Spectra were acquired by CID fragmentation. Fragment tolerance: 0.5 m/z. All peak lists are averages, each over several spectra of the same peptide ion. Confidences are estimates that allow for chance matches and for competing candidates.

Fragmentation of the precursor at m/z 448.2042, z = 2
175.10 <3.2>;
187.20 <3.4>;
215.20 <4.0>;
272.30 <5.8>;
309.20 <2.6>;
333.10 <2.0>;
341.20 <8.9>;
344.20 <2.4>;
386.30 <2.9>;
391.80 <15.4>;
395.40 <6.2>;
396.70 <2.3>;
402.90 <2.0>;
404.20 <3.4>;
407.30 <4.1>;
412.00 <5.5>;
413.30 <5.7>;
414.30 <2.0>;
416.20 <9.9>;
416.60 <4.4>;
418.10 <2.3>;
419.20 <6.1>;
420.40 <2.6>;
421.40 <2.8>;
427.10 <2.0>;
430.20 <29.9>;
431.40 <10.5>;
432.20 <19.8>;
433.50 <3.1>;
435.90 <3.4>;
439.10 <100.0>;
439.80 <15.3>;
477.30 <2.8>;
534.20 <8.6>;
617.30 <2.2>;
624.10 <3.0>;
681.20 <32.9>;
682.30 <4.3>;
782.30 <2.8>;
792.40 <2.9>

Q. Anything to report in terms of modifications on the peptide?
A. Reportable modification: yes; oxidation on M3 and oxidation on M5.

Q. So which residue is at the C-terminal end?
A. Arginine, written R.

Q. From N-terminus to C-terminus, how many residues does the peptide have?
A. Its length is 7 residues.

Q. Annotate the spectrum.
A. 175.10 is y1, 272.30 is y2, 419.20 is y3, 534.20 is y4, 681.20 is y5, 341.20 is y5^2, 782.30 is y6, 391.80 is y6^2, 215.20 is b2, 477.30 is b4, 624.10 is b5, 344.20 is b3-H2O, 187.20 is a2, 439.10 is parent-H2O^2, 682.30 is y5 isotope

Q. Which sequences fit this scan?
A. LTM[Oxidation]DM[Oxidation]PR
Confidence: 0.99

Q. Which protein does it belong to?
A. 1,3-beta-glucan synthase component bgs3 (bgs3, Q9P377), residues 1518 to 1524.

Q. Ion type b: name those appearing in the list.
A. b2, b4 and b5.

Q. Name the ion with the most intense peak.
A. It is parent-H2O^2 at m/z 439.10: the whole peptide after loss of water.

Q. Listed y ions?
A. y1, y2, y3, y4, y5 and y6.